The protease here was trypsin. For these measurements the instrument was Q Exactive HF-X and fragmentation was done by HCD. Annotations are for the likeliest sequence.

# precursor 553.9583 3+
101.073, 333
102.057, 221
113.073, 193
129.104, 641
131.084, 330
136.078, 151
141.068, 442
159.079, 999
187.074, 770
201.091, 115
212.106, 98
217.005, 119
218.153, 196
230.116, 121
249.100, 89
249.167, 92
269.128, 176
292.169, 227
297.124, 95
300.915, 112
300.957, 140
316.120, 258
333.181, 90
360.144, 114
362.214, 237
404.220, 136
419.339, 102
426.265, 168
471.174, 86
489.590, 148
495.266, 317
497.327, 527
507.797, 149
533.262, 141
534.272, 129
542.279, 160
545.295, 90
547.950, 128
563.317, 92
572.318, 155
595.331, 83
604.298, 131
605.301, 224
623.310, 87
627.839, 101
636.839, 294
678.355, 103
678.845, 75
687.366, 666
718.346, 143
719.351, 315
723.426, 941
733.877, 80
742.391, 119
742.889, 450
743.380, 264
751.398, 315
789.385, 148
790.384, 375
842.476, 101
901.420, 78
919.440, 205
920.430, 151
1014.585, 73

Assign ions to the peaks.
y4 497.327 | y4++ 249.167 | y6 723.426 | y6++ 362.214 | y7++ 426.265 | y8 1014.585 | y8++ 507.797 | y9++ 572.318 | y10++ 636.839 | y11++ 687.366 | y12++ 751.398 | b2 159.079 | y1-H2O 129.104 | y9-H2O++ 563.317 | y10-H2O++ 627.839 | y11-H2O++ 678.355 | y11-NH3++ 678.845 | y12-H2O++ 742.391 | y12-NH3++ 742.889 | b2-H2O 141.068 | b3-H2O 269.128 | a2 131.084 | prec-H2O+++ 547.950 | internal TQ-H2O 212.106 | internal TQ 230.116 | internal YK 292.169 | internal TEE 360.144 | immonium Q 101.073 | immonium E 102.057 | immonium Y 136.078

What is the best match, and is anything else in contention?
1. GTQTEEYKPEPPRK | 0.99

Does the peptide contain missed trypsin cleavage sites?
The missed-cleavage count is 1, with no cut after R13.

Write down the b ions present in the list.
b2.

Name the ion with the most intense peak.
You are looking at b2 at m/z 159.079, which corresponds to the first 2 residues (GT), charge 1+.

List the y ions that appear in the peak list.
y4, y6, y7, y8, y9, y10, y11 and y12.